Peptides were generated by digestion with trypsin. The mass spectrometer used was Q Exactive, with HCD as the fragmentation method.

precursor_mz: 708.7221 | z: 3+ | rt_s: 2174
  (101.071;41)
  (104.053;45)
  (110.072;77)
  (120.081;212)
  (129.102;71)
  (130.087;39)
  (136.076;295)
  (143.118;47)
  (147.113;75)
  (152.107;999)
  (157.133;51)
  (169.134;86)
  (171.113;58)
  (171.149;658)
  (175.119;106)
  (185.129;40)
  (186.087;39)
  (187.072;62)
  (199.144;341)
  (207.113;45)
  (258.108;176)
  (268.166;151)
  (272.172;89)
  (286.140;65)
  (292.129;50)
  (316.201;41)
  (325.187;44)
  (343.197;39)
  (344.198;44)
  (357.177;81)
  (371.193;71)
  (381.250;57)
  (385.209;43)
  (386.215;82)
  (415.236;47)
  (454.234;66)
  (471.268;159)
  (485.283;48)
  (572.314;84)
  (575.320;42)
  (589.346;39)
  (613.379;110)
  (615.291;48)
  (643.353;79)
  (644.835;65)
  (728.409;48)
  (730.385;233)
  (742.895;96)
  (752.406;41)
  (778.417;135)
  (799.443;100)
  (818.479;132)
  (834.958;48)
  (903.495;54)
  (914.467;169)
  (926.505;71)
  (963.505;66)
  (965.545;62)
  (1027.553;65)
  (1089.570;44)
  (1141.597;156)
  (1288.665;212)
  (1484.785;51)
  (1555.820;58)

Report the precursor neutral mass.
2123.144 Da, the result of (m/z minus 1.00728) times 3.

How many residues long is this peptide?
Length: 19 residues.

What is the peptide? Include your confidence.
VVADAIAK(+68.03)FNIDADKVNPR
Chance of being right: 0.99

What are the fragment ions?
120.081 immonium F, 143.118 internal VA-CO, 157.133 internal AI-CO, 171.113 internal VA, 171.149 a2, 175.119 y1, 185.129 internal AI, 187.072 internal AD, 199.144 b2, 258.108 internal ADA, 268.166 internal AK(+68.03), 272.172 y2, 286.140 internal VAD, 316.201 internal K(+68.03)F-CO, 343.197 internal DKV, 344.198 internal K(+68.03)F, 357.177 internal VADA, 371.193 internal ADAI, 381.250 internal IAK(+68.03), 385.209 b4, 386.215 y3, 415.236 internal AK(+68.03)F, 485.283 y4, 613.379 y5, 644.835 y11++, 728.409 y6, 742.895 y12++, 778.417 y13++, 799.443 y7, 818.479 b8-H2O, 834.958 y14++, 914.467 y8, 963.505 y17++, 965.545 b9-H2O, 1027.553 y9, 1141.597 y10, 1288.665 y11, 1484.785 y12, 1555.820 y13

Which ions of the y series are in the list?
y1, y2, y3, y4, y5, y6, y7, y8, y9, y10, y11, y12, y13, y14 and y17.

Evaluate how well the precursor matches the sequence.
m/z calculated: 708.7198. Resulting error: +3.3 ppm.

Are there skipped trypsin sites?
Yes: after K15 (1 in all).

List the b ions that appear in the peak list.
b2 and b4.